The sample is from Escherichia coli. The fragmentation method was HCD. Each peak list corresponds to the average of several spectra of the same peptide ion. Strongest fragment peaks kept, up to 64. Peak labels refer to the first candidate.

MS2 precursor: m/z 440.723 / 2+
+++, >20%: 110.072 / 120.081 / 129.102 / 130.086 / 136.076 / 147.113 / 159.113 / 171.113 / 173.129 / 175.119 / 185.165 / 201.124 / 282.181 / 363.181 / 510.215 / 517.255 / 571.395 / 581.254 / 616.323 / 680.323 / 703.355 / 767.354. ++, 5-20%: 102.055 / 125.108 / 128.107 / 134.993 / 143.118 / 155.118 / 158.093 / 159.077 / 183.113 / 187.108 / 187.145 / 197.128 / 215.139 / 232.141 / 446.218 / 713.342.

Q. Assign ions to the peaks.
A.
143.118: int(VA-28)
158.093: y1-17
159.113: int(SV-28)
171.113: int(VA)
173.129: a2
175.119: y1
183.113: b2-18
187.108: int(SV)
201.124: b2
232.141: y2
282.181: b3-18
363.181: y3
446.218: y4-64
510.215: y4
517.255: y5-64
581.254: y5
616.323: y6-64
680.323: y6
703.355: y7-64
767.354: y7

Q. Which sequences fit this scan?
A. LSVAM(+15.99)MGR - 90% or LSVAMM(+15.99)GR - 5%

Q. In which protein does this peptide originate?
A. Glucose-1-phosphate thymidylyltransferase 1 (rfbA, P37744), residues 213 to 220.

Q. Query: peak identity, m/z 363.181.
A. m/z 363.181 = y3; the last 3 residues (MGR), charge 1+.